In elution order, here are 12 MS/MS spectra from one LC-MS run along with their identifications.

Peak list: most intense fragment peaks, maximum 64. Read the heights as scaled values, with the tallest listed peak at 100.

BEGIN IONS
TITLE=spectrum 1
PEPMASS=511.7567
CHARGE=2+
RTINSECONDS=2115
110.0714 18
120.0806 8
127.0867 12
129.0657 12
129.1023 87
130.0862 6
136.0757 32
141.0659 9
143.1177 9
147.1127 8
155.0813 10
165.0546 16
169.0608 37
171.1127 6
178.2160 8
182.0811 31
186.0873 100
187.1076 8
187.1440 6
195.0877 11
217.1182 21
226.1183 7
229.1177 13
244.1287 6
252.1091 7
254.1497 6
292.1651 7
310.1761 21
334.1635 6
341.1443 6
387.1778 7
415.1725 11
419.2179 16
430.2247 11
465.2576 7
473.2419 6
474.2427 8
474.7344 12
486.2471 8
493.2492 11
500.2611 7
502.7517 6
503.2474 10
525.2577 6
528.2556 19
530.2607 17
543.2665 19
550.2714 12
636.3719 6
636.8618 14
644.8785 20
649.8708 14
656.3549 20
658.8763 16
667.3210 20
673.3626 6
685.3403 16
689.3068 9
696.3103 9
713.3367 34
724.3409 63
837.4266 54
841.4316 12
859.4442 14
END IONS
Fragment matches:
mz,ion
110.0714,imm H
136.0757,imm Y
143.1177,internal IG-CO
169.0608,b2-NH3
171.1127,internal IG
182.0811,y1
186.0873,b2
195.0877,internal GH
252.1091,internal GHG
292.1651,y2-H2O
310.1761,y2
334.1635,y5^2
415.1725,internal GHGY
419.2179,y7^2
465.2576,a5
473.2419,y3
474.7344,y8-NH3^2
486.2471,internal HGYK
493.2492,b5
502.7517,precursor-H2O^2
503.2474,precursor-NH3^2
530.2607,y4
550.2714,b6
667.3210,y5
685.3403,a7
696.3103,b7-NH3
713.3367,b7
724.3409,y6
837.4266,y7
841.4316,b8
Candidate: GQIGHGYKY [0.99]
Mods: none
Backbone bonds with an ion: 7 of 8
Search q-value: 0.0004
From protein: Short/branched chain specific acyl-CoA dehydrogenase, mitochondrial (ACADSB, P45954)
Order not fixed by the main ion series: G1-Q2

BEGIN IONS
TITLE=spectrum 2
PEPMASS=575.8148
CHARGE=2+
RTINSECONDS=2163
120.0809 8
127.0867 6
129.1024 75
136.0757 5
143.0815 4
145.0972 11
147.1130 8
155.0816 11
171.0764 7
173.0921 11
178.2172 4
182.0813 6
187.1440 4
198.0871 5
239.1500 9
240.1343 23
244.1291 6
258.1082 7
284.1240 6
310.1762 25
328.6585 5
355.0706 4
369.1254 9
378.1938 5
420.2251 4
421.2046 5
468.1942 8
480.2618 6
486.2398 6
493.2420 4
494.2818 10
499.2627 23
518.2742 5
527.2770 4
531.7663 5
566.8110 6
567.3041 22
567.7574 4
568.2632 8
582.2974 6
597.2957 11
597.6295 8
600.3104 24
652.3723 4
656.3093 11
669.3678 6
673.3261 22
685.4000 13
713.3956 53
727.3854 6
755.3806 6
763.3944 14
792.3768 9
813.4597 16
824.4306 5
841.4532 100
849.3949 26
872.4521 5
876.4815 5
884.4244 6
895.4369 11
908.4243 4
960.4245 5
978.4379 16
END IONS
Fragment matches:
mz,ion
136.0757,imm Y
182.0813,y1
310.1762,y2
420.2251,y3-H2O
421.2046,y3-NH3
499.2627,b4
566.8110,precursor-H2O^2
567.3041,precursor-NH3^2
582.2974,b5-H2O
600.3104,b5
652.3723,y5
685.4000,a6
713.3956,b6
813.4597,a7
824.4306,b7-NH3
841.4532,b7
Candidate: RQVDTLQKY [0.99]
Mods: none
Backbone bonds with an ion: 5 of 8
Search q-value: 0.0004
From protein: Ceramide transfer protein (CERT1, Q9Y5P4)
Order not fixed by the main ion series: R1-D4

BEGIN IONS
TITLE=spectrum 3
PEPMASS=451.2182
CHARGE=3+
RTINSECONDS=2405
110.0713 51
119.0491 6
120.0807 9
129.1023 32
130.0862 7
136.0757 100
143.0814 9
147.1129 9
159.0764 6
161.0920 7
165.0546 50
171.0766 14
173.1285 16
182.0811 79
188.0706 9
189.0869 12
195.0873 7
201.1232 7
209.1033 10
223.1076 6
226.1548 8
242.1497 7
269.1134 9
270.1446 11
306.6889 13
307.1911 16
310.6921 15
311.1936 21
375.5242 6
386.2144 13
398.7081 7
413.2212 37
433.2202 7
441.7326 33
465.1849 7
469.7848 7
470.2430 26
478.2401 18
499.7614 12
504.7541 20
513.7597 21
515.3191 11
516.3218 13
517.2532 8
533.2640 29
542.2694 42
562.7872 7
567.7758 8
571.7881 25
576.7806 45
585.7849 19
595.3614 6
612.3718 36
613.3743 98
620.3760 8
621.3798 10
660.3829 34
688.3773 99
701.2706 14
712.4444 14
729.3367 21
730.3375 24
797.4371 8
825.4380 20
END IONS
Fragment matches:
mz,ion
110.0713,imm H
136.0757,imm Y
182.0811,y1
195.0873,internal HG
269.1134,y2
413.2212,b7^2
433.2202,b8-NH3^2
441.7326,b8^2
470.2430,b9^2
478.2401,b4
504.7541,b10-H2O^2
513.7597,b10^2
533.2640,b11-H2O^2
542.2694,b11^2
576.7806,b12-H2O^2
585.7849,b12^2
660.3829,a6
688.3773,b6
797.4371,a7
825.4380,b7
Candidate: RAYSPLHGGSGSY [0.99]
Mods: none
Backbone bonds with an ion: 8 of 12
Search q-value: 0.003
From protein: Store-operated calcium entry-associated regulatory factor (SARAF, Q96BY9)
Order not fixed by the main ion series: R1-S4, P5-L6
Probably co-isolated: RTQMPDPKTFK/3 at m/z 450.24, with y1 147.1129, b3 386.2144, b4 517.2532, y5 620.3760, b6 729.3367

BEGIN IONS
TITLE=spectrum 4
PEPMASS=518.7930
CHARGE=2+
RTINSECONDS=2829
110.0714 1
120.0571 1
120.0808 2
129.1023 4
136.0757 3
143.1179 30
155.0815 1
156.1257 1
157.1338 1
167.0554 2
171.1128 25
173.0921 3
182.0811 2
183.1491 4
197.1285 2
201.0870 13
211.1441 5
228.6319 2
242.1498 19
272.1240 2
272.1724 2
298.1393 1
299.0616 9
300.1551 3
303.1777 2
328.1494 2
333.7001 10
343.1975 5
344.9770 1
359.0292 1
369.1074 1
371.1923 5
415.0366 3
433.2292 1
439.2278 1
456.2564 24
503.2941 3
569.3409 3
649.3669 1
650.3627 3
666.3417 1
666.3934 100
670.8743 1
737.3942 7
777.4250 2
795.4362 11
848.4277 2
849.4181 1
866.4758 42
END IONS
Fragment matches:
mz,ion
143.1179,a2
171.1128,b2
173.0921,internal AE-CO
183.1491,internal PL-CO
201.0870,internal AE
211.1441,internal PL
242.1498,b3
272.1724,y2
298.1393,internal AEP
300.1551,internal VAE
333.7001,y6^2
343.1975,a4
371.1923,b4
439.2278,y4-NH3
456.2564,y4
569.3409,y5
649.3669,y6-NH3
666.3934,y6
777.4250,y7-H2O
795.4362,y7
866.4758,y8
Candidate: AVAEPLPSPR [0.99]
Mods: none
Backbone bonds with an ion: 6 of 9
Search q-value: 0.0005
From protein: SH3 and multiple ankyrin repeat domains protein 3 (SHANK3, Q9BYB0)
Order not fixed by the main ion series: A1-V2, P7-S8, P9-R10

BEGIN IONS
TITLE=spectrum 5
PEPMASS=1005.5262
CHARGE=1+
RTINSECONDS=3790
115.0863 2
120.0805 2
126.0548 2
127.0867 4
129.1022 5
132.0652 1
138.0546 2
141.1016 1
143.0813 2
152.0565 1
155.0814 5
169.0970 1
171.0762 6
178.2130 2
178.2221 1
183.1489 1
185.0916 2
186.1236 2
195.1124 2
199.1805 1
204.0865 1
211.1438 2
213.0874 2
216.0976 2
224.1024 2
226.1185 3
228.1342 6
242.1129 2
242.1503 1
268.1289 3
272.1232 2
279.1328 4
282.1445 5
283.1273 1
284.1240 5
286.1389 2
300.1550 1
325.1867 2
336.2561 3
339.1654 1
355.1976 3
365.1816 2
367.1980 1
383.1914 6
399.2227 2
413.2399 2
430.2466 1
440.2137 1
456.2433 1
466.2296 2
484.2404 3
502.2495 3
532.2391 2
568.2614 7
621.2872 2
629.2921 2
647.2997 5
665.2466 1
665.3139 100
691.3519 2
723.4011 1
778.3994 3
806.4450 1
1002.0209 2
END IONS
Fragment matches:
mz,ion
183.1489,internal IP-CO
185.0916,internal PS
195.1124,internal PP
211.1438,internal IP
228.1342,b2
242.1503,internal QI
268.1289,internal PST-H2O
282.1445,internal PPS
283.1273,y2
286.1389,internal PST
383.1914,internal PPST
484.2404,internal PPSTT
568.2614,y5
647.2997,y6-H2O
665.3139,y6
723.4011,b7
778.3994,y7
806.4450,b8-H2O
Candidate: VQIPPSTTY [0.98]
Mods: none
Backbone bonds with an ion: 4 of 8
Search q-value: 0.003
From protein: Interleukin enhancer-binding factor 3 (ILF3, Q12906)
Order not fixed by the main ion series: V1-Q2, P5-T7, T8-Y9

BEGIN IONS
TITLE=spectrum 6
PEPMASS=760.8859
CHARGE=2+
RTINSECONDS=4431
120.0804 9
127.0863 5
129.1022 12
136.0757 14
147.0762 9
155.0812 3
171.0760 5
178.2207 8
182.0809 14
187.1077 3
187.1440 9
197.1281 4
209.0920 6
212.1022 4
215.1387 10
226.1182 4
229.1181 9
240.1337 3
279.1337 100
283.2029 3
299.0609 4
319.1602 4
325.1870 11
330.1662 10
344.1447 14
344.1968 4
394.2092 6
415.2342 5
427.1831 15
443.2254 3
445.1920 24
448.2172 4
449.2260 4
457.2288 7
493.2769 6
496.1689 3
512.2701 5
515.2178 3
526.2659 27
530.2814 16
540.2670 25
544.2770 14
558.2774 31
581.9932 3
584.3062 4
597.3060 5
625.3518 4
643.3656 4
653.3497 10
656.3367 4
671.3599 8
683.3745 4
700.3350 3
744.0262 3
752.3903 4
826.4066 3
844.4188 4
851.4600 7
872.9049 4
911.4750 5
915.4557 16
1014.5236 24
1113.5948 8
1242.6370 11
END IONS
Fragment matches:
mz,ion
136.0757,imm Y
182.0809,y1
279.1337,y2
325.1870,internal PQV
394.2092,internal PAPQ
493.2769,internal PAPQV
584.3062,internal PQVSTA
656.3367,b6
826.4066,b8-H2O
844.4188,b8
915.4557,b9
1014.5236,b10
1113.5948,b11
1242.6370,b12
Candidate: YPAPQVSTAVVEPY [0.99]
Mods: none
Backbone bonds with an ion: 7 of 13
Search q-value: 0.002
Order not fixed by the main ion series: Y1-V6, S7-T8

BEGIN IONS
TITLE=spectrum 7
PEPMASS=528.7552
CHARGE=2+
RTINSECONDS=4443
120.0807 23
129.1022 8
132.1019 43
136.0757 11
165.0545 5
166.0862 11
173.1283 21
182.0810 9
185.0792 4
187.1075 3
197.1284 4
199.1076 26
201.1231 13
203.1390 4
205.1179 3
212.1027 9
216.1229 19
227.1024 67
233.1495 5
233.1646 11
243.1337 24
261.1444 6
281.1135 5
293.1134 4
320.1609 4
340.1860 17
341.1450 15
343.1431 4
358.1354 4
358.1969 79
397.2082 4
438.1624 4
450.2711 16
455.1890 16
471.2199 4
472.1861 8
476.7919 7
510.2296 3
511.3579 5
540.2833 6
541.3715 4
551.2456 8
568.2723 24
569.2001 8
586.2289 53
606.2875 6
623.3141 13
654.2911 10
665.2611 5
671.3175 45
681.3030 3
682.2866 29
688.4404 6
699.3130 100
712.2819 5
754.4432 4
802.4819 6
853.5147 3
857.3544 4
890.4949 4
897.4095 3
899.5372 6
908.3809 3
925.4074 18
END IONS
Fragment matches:
mz,ion
132.1019,y1
199.1076,internal PE-CO
212.1027,internal PN
227.1024,internal PE
243.1337,y2-H2O
261.1444,y2
340.1860,y3-H2O
341.1450,internal PNE
343.1431,b3
358.1354,internal NEN
358.1969,y3
455.1890,internal PNEN
471.2199,internal NENI
472.1861,b4
568.2723,internal PNENI
569.2001,b5-NH3
586.2289,b5
671.3175,a6
681.3030,b6-H2O
682.2866,b6-NH3
699.3130,b6
897.4095,a8
908.3809,b8-NH3
925.4074,b8
Candidate: MPNENIPEL [0.98]
Mods: none
Backbone bonds with an ion: 6 of 8
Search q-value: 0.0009
From protein: Nuclear receptor-binding protein (NRBP1, Q9UHY1)
Order not fixed by the main ion series: M1-N3
Probably co-isolated: GTPNFPALLK/2 at m/z 529.31, with y5 541.3715, y6 688.4404, y7 802.4819, y8 899.5372

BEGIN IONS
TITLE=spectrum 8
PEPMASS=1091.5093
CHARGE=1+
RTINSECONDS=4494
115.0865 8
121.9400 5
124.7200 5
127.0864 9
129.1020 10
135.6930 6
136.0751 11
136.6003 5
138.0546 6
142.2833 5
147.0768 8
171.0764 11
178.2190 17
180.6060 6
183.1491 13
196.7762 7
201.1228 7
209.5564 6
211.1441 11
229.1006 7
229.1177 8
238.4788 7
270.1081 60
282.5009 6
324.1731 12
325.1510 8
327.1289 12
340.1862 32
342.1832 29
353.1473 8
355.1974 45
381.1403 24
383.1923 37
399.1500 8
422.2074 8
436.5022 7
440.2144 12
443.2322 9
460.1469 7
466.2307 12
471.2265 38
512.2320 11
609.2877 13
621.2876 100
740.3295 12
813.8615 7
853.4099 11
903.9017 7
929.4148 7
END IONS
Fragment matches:
mz,ion
136.0751,imm Y
229.1006,b2
270.1081,internal PGD
340.1862,internal PIE
342.1832,b3
383.1923,internal PGDI
399.1500,internal EPGD
440.2144,internal PGDIG
443.2322,a4
471.2265,b4
609.2877,internal PIEPGD
621.2876,y6
740.3295,b7
853.4099,b8
Candidate: MPIEPGDIGY [0.99]
Mods: none
Backbone bonds with an ion: 5 of 9
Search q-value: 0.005
From protein: Bombesin receptor-activated protein C6orf89 (C6orf89, Q6UWU4)
Order not fixed by the main ion series: M1-P2, P5-D7, G9-Y10

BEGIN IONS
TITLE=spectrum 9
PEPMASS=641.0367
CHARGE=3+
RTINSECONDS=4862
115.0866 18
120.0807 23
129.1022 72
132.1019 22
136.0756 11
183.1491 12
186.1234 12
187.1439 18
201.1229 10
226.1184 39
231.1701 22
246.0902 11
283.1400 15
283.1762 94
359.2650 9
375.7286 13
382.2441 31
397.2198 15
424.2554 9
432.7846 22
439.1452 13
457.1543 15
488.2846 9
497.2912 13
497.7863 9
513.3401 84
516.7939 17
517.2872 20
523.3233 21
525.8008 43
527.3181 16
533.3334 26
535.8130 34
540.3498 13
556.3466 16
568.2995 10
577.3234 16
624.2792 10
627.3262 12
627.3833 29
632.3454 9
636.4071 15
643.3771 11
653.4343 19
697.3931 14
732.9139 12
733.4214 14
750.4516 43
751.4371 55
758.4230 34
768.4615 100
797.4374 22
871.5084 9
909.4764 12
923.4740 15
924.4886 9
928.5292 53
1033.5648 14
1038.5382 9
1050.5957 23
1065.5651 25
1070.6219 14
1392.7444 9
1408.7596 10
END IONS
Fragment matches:
mz,ion
132.1019,y1
186.1234,internal GK
226.1184,internal PQ
231.1701,y2
246.0902,internal MN
283.1400,internal PQG
283.1762,internal PGK
359.2650,y3
375.7286,b7-H2O^2
382.2441,internal PGKV
397.2198,internal NPGK
424.2554,b4-NH3
488.2846,b9-H2O^2
497.2912,b9^2
513.3401,y5
516.7939,b10-H2O^2
517.2872,b10-NH3^2
523.3233,b5-NH3
525.8008,b10^2
540.3498,b5
577.3234,y11^2
627.3833,y6
636.4071,b6-NH3
653.4343,b6
750.4516,b7-H2O
751.4371,b7-NH3
758.4230,y7
768.4615,b7
871.5084,y8
928.5292,y9
1033.5648,b10-NH3
1050.5957,b10
1408.7596,b13
Candidate: QLKAVLDPQGLMNPGKVL [0.99]
Mods: none
Backbone bonds with an ion: 11 of 17
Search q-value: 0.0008
From protein: Probable D-lactate dehydrogenase, mitochondrial (LDHD, Q86WU2)
Order not fixed by the main ion series: Q1-V5, P8-Q9, P14-G15

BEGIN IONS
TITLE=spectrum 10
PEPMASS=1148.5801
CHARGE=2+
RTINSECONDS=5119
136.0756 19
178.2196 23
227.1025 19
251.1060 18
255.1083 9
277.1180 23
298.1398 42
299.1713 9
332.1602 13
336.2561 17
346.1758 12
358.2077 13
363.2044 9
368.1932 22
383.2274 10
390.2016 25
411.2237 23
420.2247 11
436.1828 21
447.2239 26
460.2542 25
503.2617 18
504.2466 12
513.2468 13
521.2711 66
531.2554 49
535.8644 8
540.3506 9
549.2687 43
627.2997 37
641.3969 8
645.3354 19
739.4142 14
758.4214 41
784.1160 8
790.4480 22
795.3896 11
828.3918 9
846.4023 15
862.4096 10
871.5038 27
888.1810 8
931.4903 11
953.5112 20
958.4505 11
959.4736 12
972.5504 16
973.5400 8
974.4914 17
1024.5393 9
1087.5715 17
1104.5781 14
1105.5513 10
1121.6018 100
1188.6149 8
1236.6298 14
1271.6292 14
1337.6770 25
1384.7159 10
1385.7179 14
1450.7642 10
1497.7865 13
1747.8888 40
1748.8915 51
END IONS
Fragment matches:
mz,ion
136.0756,imm Y
251.1060,y2
298.1398,internal PEA
299.1713,internal GQI
332.1602,internal PAY
346.1758,y3-H2O
363.2044,internal AYK
368.1932,b5-H2O
411.2237,internal PEAI
420.2247,internal AYKG
460.2542,internal PAYK
521.2711,a6
531.2554,b6-H2O
549.2687,b6
627.2997,internal PEAITD
645.3354,y6-NH3
790.4480,y7
828.3918,b9-H2O
846.4023,b9
931.4903,a10
953.5112,y8
959.4736,b10
1024.5393,y9
1104.5781,y10-NH3
1121.6018,y10
1236.6298,y11
1337.6770,y12
1450.7642,y13
1747.8888,y16
1748.8915,y16+i
Candidate: TGLGGYPEAITDPAYKGQILTM [0.90]
Mods: none
Backbone bonds with an ion: 9 of 21
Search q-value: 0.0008
From protein: Carbamoyl-phosphate synthase [ammonia], mitochondrial (CPS1, P31327)
Order not fixed by the main ion series: T1-Y6, P7-A9, K16-L20, T21-M22

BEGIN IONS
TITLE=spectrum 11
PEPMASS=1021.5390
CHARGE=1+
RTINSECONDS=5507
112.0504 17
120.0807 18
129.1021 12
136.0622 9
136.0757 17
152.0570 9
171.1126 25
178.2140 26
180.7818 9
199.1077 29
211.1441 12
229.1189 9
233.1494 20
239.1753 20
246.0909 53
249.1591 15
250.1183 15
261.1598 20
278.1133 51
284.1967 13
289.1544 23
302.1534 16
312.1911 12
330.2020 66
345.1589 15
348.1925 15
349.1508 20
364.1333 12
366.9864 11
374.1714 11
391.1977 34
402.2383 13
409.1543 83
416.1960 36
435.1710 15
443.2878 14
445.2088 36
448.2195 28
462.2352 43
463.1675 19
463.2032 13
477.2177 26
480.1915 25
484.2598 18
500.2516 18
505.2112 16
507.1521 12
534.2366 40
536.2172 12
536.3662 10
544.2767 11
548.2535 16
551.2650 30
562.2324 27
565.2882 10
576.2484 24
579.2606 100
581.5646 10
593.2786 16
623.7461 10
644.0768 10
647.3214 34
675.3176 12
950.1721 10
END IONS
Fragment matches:
mz,ion
136.0757,imm Y
171.1126,b2
233.1494,y2
302.1534,b3
312.1911,y3-H2O
330.2020,y3
345.1589,internal VMN
391.1977,internal NYL
409.1543,internal MNY
416.1960,b4
443.2878,y4
551.2650,a5
562.2324,b5-NH3
579.2606,b5
675.3176,b6-NH3
Candidate: AVMNYLPTL [0.99]
Mods: none
Backbone bonds with an ion: 6 of 8
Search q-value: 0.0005
From protein: 5'-3' exonuclease PLD3 (PLD3, Q8IV08)
Order not fixed by the main ion series: A1-V2, T8-L9

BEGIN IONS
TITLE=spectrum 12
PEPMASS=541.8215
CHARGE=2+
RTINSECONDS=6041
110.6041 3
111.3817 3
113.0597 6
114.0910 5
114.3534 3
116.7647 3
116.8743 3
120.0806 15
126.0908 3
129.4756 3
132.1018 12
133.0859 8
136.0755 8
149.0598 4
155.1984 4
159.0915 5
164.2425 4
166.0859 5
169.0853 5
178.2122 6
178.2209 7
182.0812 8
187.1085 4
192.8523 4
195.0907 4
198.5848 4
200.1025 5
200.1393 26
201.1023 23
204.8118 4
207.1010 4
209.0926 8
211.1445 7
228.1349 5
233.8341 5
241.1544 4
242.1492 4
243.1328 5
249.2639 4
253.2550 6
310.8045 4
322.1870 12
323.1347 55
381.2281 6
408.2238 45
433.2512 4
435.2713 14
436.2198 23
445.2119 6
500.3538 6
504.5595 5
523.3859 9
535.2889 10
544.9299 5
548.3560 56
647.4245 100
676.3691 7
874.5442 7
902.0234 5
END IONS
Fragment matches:
mz,ion
120.0806,imm F
166.0859,y1
200.1393,internal NI-CO
209.0926,b2
228.1349,internal NI
322.1870,y2
323.1347,b3
408.2238,a4
435.2713,y3
436.2198,b4
535.2889,b5
548.3560,y4
647.4245,y5
874.5442,y7
Candidate: [Gln->pyro-Glu]-QPNIVIIRF [0.99]
Mods: cyclisation to pyroglutamate on the N-terminus
Backbone bonds with an ion: 7 of 8
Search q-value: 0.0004
From protein: Centromere/kinetochore protein zw10 homolog (ZW10, O43264)
Order not fixed by the main ion series: Q1-P2

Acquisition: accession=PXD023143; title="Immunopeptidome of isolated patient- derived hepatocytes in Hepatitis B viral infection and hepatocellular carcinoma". The sample was sourced from Homo sapiens. The sample: extract: HLA-I bound peptides (immunoprecipitation). Measurement was carried out with no protease digestion. Data were collected with HCD fragmentation on Orbitrap Fusion Lumos.